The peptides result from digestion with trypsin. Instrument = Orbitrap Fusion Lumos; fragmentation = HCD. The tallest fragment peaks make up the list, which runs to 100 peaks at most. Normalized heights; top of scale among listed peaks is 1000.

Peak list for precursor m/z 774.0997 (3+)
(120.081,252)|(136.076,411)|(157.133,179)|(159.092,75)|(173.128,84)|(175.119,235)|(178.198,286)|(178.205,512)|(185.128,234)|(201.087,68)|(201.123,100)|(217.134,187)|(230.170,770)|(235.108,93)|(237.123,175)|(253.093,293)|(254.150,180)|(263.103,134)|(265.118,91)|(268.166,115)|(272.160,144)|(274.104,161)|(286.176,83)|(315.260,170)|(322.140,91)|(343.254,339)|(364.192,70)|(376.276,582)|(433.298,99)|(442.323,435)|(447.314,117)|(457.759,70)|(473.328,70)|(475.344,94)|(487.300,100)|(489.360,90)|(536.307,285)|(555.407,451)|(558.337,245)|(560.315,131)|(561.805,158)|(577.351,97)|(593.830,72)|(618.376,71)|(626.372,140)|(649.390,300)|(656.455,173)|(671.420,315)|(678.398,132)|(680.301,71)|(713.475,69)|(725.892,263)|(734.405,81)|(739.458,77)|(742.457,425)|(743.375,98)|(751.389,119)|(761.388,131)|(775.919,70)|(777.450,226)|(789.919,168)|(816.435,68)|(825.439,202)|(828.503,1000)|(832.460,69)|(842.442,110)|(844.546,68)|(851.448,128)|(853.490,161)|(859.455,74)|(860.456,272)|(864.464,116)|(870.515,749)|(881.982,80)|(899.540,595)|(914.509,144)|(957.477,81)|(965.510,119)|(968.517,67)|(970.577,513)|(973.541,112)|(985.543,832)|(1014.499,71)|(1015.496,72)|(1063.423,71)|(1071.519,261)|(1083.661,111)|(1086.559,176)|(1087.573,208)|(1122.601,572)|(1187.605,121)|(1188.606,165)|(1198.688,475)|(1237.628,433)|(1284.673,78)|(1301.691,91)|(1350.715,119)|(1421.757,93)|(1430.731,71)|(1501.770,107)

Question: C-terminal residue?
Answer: That is arginine (R).

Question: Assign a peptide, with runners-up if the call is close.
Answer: (+229.16)-IVITGDAALDHDQALAQAIR
Reliability: 99%
Close rivals: none in contention

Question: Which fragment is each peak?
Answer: 157.133 internal AL-CO, 175.119 y1, 185.128 internal AL, 230.170 cleaved tag, 253.093 internal DH, 254.150 internal ITG-H2O, 272.160 internal ITG, 274.104 internal TGD, 315.260 a1, 343.254 b1, 442.323 b2, 487.300 y4, 555.407 b3, 558.337 y5, 561.805 y10++, 656.455 b4, 671.420 y6, 713.475 b5, 725.892 b12++, 742.457 y7, 789.919 b13++, 816.435 b14-H2O++, 825.439 b14++, 828.503 b6, 853.490 y8-NH3, 870.515 y8, 881.982 b15++, 899.540 b7, 968.517 y9-NH3, 970.577 b8, 985.543 y9, 1083.661 b9, 1122.601 y10, 1198.688 b10, 1237.628 y11, 1350.715 y12, 1421.757 y13
Probable co-eluting peptide: (+229.16)-EIDSSVLNVAVTGETGSGK(+229.16), charge 3, m/z 774.43; its peaks: 376.276 y1, 433.298 y2, 577.351 y4, 678.398 y5, 761.388 b5, 860.456 b6, 864.464 y7, 965.510 y8, 973.541 b7